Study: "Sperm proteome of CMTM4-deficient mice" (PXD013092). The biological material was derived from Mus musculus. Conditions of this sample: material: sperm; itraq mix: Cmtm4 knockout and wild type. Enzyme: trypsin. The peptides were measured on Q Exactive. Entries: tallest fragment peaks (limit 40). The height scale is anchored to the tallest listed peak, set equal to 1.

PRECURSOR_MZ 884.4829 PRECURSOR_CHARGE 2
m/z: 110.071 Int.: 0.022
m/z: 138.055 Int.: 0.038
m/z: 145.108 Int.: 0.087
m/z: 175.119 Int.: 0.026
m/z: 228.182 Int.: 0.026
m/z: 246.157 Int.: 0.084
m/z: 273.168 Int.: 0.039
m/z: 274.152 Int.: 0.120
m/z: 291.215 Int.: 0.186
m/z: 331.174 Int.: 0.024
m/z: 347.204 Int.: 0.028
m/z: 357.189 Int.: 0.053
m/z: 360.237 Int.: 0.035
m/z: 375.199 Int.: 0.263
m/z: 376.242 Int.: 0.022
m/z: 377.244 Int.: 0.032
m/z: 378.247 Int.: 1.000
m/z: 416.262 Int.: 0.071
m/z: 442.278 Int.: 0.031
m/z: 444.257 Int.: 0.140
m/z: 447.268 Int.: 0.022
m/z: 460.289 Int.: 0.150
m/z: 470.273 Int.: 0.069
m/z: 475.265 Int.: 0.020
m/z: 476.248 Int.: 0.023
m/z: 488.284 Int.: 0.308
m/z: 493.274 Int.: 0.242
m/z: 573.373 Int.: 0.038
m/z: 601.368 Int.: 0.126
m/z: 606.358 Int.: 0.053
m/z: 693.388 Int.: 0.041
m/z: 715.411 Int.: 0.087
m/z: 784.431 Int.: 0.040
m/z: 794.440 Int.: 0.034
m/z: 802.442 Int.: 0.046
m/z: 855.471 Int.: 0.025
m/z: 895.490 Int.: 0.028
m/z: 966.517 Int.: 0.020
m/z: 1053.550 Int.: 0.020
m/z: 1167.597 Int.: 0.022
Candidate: (itraq4)-ETLLNSATTSLN(deam)SK(itraq4), 99%
Molecular formula: C69[13C]6H130N18[15N]2O28 | Precursor error: +0.4 ppm | Explained intensity: 87% | Bond coverage: 13 of 13 | Source protein: T-complex protein 1 subunit delta (Cct4, P80315) | Taxon: Mus musculus | Residues the ladder does not order: none
Assigned peaks:
- cleaved tag, 145.108
- a1, 246.157
- b1, 274.152
- y1, 291.215
- a2, 347.204
- b2-H2O, 357.189
- y2-H2O, 360.237
- b2, 375.199
- y2, 378.247
- a3, 460.289
- b3-H2O, 470.273
- y3-H2O, 475.265
- y3-NH3, 476.248
- b3, 488.284
- y3, 493.274
- a4, 573.373
- b4, 601.368
- y4, 606.358
- y5, 693.388
- b5, 715.411
- b6-H2O, 784.431
- y6, 794.440
- b6, 802.442
- b7-H2O, 855.471
- y7, 895.490
- y8, 966.517
- y9, 1053.550
- y10, 1167.597